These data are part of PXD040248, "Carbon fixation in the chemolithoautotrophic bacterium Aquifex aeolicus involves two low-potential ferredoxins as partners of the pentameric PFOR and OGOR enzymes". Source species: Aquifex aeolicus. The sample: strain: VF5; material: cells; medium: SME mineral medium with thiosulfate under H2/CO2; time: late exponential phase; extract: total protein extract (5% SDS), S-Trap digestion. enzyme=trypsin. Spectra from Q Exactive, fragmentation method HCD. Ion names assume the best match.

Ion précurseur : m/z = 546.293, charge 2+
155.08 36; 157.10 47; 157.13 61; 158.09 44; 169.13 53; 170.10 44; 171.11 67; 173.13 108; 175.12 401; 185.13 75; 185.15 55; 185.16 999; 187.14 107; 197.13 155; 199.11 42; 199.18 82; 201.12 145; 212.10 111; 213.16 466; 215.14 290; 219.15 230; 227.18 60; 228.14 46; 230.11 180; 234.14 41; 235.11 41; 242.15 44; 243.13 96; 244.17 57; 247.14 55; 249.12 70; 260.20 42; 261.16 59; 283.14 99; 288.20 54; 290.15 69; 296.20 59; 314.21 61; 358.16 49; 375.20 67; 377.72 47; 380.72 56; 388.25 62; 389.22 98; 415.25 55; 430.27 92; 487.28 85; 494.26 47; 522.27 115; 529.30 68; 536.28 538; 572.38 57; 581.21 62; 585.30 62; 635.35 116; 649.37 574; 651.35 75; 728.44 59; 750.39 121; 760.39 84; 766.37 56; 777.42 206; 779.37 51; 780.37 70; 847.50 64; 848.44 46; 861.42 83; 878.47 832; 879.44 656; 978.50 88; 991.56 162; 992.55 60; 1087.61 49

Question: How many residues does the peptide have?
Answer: 9 amino acid residues.

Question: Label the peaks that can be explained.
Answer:
| m/z | ion |
|---|---|
| 175.12 | y1 +R |
| 375.20 | y3 +AE |
| 522.27 | y4 +F |
| 635.35 | y5 +L |
| 750.39 | y6 +D |
| 879.44 | y7 +E |
| 978.50 | y8 +V |
| 213.16 | b2 +LV |
| 158.09 | y1-NH3 |
| 861.42 | y7-H2O |
| 185.16 | a2 |
| 314.21 | a3 |
| 358.16 | internal EDL |

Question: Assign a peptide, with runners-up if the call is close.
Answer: {"LVEDLFAER": 0.90}

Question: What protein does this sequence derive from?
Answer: Sulfide-quinone reductase (sqr, O67931), residues 205 to 213.